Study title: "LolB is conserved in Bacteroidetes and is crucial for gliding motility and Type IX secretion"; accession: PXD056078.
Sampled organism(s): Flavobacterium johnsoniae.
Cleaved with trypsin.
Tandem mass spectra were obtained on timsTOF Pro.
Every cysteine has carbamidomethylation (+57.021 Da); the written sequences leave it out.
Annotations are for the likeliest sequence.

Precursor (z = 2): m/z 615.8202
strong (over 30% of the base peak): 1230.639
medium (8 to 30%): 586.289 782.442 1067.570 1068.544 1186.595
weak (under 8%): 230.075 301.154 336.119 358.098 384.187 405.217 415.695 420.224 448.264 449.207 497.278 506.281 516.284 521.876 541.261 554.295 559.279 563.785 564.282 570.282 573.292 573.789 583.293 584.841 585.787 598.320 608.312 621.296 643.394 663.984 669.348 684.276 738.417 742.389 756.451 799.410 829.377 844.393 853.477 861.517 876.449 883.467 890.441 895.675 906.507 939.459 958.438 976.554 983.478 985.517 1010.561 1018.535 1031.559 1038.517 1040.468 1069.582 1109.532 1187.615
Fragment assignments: nothing assigned
Best candidate: no confident match
Neutral mass: 1229.626 Da